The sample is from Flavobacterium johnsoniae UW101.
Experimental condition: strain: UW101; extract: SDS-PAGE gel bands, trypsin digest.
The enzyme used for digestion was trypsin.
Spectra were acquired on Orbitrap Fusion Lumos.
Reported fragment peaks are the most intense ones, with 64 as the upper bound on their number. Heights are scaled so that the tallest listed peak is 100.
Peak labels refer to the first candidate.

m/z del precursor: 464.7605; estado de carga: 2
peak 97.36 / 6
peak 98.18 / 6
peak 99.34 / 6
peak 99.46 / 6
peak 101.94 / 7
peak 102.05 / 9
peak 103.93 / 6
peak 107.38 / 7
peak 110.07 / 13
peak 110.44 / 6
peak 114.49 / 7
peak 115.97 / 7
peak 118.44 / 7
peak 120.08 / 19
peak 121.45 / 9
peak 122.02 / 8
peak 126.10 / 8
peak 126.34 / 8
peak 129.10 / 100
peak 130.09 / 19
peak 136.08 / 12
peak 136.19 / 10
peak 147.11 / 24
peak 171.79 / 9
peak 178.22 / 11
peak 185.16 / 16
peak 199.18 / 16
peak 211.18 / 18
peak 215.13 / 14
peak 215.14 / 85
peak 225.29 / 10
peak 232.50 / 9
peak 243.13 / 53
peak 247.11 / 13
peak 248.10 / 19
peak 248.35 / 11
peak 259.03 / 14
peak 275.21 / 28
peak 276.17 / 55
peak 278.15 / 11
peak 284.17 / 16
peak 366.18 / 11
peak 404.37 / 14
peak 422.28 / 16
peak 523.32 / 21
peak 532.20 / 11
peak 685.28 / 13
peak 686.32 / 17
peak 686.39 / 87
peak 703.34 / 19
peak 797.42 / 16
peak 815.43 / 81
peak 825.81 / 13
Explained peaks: 129.10 = y1-H2O, 686.39 = y5, 215.14 = a2, 815.43 = y6, 276.17 = int. FK, 243.13 = b2, 275.21 = y2, 147.11 = y1, 523.32 = y4, 120.08 = Imm-F, 130.09 = y1-NH3, 422.28 = y3, 797.42 = y6-H2O, 136.08 = Imm-Y, 102.05 = Imm-E
Best match: IEYTFKK (99%)
Modifications: none; Calculated mass: 927.5066 Da; Mass error: -0.1 ppm; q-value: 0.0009; From protein: YD repeat protein (Fjoh_0606, A5FMC0); Protein positions: 649-655; Organism: Flavobacterium johnsoniae; Residues whose order the peaks leave open: none